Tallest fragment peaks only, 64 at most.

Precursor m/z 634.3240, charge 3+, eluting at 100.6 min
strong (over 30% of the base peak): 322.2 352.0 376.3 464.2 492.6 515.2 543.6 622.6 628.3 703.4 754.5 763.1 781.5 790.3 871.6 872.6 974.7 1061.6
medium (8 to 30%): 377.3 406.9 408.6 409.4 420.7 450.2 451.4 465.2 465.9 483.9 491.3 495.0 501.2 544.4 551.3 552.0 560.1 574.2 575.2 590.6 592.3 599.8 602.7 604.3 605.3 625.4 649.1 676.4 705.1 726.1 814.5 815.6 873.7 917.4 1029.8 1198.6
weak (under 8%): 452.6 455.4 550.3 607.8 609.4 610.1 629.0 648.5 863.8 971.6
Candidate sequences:
#1 [+229.1629]-LTMQHSGYGFVEFR	99%
Molecular formula: C84[13C]4H130N21[15N]O23S
Calculated mass: 1899.9504 Da
Matched intensity: 38%
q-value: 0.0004
Precursor neutral mass: 1899.950 Da
Order not shown by the fragments: L1-Q4
Peak annotations: 322.2: y2 | 451.4: y3 | 550.3: y4 | 754.5: y6 | 917.4: y7 | 974.7: y8 | 1061.6: y9 | 1198.6: y10 | 599.8: y10 2+ | 703.4: b4 | 464.2: b6 2+ | 492.6: b7 2+ | 574.2: b8 2+ | 602.7: b9 2+ | 676.4: b10 2+ | 726.1: b11 2+ | 790.3: b12 2+ | 863.8: b13 2+ | 483.9: b7-H2O 2+ | 781.5: b12-H2O 2+ | 452.6: y3 isotope

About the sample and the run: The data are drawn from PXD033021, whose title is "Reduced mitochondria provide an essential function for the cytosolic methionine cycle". Species of origin: Paratrimastix pyriformis. Proteolysis was carried out with trypsin. Setup: Orbitrap Fusion, CID. Fragment masses are of low resolution, good to about 0.5 m/z.